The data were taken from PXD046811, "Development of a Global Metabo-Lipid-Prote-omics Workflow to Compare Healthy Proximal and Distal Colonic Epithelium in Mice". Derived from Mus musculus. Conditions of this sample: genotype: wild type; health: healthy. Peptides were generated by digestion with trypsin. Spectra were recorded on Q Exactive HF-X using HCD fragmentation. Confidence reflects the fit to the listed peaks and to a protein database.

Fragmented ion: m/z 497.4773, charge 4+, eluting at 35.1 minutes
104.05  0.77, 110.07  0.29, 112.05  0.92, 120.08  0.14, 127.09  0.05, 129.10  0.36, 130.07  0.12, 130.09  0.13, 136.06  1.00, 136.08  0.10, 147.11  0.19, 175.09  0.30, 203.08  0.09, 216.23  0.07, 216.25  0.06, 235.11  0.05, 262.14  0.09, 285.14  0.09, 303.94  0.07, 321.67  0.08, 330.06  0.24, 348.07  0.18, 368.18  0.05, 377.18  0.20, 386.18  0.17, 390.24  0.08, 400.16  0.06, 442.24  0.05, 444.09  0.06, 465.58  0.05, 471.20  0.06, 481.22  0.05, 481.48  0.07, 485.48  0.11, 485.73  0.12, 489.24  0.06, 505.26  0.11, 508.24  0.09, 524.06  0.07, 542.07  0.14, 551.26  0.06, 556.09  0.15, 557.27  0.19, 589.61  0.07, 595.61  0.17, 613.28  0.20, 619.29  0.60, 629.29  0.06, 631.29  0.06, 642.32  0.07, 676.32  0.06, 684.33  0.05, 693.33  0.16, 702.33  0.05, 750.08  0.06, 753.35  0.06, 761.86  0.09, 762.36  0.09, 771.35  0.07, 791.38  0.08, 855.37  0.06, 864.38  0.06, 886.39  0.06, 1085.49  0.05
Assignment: MADFHKEELDEHDKDK (very high, 99%)
Modified residues: none | Monoisotopic mass: 1985.8789 Da | Cleavages seen: 13 of 15 | Measured neutral mass: 1985.880 Da
What each peak is:
104.05  0.77 = immonium M, 110.07  0.29 = immonium H, 112.05  0.92 = ?, 120.08  0.14 = immonium F, 127.09  0.05 = ?, 129.10  0.36 = y1-H2O, 130.07  0.12 = ?, 130.09  0.13 = y1-NH3, 136.06  1.00 = ?, 136.08  0.10 = ?, 147.11  0.19 = y1, 175.09  0.30 = a2, 203.08  0.09 = b2, 216.23  0.07 = ?, 216.25  0.06 = ?, 235.11  0.05 = ?, 262.14  0.09 = y2, 285.14  0.09 = int(FH), 303.94  0.07 = ?, 321.67  0.08 = y5^2, 330.06  0.24 = ?, 348.07  0.18 = ?, 368.18  0.05 = ?, 377.18  0.20 = y6-H2O^2, 386.18  0.17 = y6^2, 390.24  0.08 = y3, 400.16  0.06 = int(DFH), 442.24  0.05 = ?, 444.09  0.06 = ?, 465.58  0.05 = ?, 471.20  0.06 = ?, 481.22  0.05 = ?, 481.48  0.07 = ?, 485.48  0.11 = ?, 485.73  0.12 = ?, 489.24  0.06 = ?, 505.26  0.11 = y4, 508.24  0.09 = y12^3, 524.06  0.07 = ?, 542.07  0.14 = ?, 551.26  0.06 = b9^2, 556.09  0.15 = ?, 557.27  0.19 = y13^3, 589.61  0.07 = ?, 595.61  0.17 = y14^3, 613.28  0.20 = ?, 619.29  0.60 = y15^3, 629.29  0.06 = y10^2, 631.29  0.06 = ?, 642.32  0.07 = y5, 676.32  0.06 = ?, 684.33  0.05 = y11-H2O^2, 693.33  0.16 = y11^2, 702.33  0.05 = ?, 750.08  0.06 = ?, 753.35  0.06 = y6-H2O, 761.86  0.09 = y12^2, 762.36  0.09 = y12^2 iso1, 771.35  0.07 = y6, 791.38  0.08 = ?, 855.37  0.06 = ?, 864.38  0.06 = ?, 886.39  0.06 = y7, 1085.49  0.05 = ?